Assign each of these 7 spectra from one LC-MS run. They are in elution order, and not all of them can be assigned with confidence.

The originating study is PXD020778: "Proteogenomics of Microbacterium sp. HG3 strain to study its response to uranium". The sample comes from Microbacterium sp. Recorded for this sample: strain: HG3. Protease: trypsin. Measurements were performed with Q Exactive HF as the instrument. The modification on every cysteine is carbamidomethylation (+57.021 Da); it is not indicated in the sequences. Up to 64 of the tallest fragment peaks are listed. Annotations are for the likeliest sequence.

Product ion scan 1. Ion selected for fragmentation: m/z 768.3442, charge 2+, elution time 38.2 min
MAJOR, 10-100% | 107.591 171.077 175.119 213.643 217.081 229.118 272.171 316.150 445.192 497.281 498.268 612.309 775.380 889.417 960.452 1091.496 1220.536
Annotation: 175.119 y1 +R; 272.171 y2 +P; 498.268 y4 +PQ[Deamidated]; 612.309 y5 +N; 889.417 y7 +NY; 960.452 y8 +A; 1091.496 y9 +M; 1220.536 y10 +E; 217.081 b2 +TD; 316.150 b3 +V; 445.192 b4 +E; 229.118 int VE
Assignment: TDVEMANYNPQ[Deamidated]PR, likely / TDVEMANYN[Deamidated]PQPR, unlikely
The fragments leave the site open.

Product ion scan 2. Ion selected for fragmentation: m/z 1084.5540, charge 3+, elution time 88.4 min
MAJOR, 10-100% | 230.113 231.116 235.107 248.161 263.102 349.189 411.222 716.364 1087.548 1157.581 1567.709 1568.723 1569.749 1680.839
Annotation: 248.161 y2 +TK; 411.222 y3 +Y; 716.364 y6 +TGF; 1157.581 y11; 1567.709 y15; 1680.839 y16 +I; 231.116 b2 +MV; 230.113 int TQ; 235.107 int YA; 1568.723 y15 isotope
Assignment: MVTQYALAGHDGLLVIGTDHAAEAVTGFYTK as its M+2 isotope, possible

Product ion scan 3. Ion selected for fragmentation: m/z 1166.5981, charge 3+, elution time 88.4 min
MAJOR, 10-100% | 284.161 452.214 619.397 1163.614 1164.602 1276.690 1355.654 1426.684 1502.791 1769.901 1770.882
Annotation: 1355.654 y13; 1426.684 y14 +A; 1769.901 y17 +PVF; 619.397 b6; 1163.614 b12; 1276.690 b13 +L; 1502.791 b15 +PE; 452.214 int PEPGA
Assignment: LAALHLDGSDAVLPEPGAPVFAGDDEVGHLTSVAR as its M+1 isotope, possible

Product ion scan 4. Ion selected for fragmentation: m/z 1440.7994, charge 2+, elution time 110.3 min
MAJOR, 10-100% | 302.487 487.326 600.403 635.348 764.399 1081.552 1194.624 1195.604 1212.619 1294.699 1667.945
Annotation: 487.326 y4; 600.403 y5 +I; 1667.945 y15; 635.348 b6; 764.399 b7 +E; 1212.619 b11; 1194.624 b11-H2O
Assignment: IDGVLHEFSTIPGVKEDVTEIILNIK as its M+1 isotope, possible

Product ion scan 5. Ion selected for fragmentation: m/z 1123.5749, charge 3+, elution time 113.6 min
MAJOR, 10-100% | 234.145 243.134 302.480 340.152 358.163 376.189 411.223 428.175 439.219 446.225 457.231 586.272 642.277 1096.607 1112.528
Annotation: 234.145 y2 +SK; 446.225 y4 +PD; 243.134 b2 +EI; 358.163 b3 +D; 457.231 b4 +V; 340.152 b3-H2O; 439.219 b4-H2O; 376.189 int VEF; 428.175 int PSDQ; 642.277 int PSDQVD
Assignment: EIDVVEFVPSDQVDLLTLDKPYYLEPDSK as its M+2 isotope, possible

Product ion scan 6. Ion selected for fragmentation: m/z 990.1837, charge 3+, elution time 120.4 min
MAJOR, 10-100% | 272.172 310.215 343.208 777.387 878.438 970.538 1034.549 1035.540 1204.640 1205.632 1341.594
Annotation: 272.172 y2 +PR; 343.208 y3 +A; 777.387 y7; 878.438 y8 +T; 1034.549 y10 +GV; 1204.640 y12 +GL; 1341.594 b15
Assignment: SVGVCGEAGGDPALAPVLIGLGVTSLSM[Oxidation]APR as its M+1 isotope, possible

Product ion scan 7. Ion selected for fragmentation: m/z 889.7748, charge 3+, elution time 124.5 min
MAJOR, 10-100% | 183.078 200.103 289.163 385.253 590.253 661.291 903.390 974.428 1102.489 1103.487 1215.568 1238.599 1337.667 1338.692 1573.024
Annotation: 289.163 y2 +NR; 590.253 y5 +GED; 661.291 y6 +A; 903.390 y8 +NQ; 974.428 y9 +A; 1102.489 y11 +GA; 1215.568 y12 +L; 1238.599 b12; 1337.667 b13 +V; 200.103 int QA; 1103.487 y11 isotope
Assignment: AGVDPLQAEIDEVILGAANQAGEDNR as its M+2 isotope, probable
Modified residues: none
Monoisotopic mass: 2664.2991 Da
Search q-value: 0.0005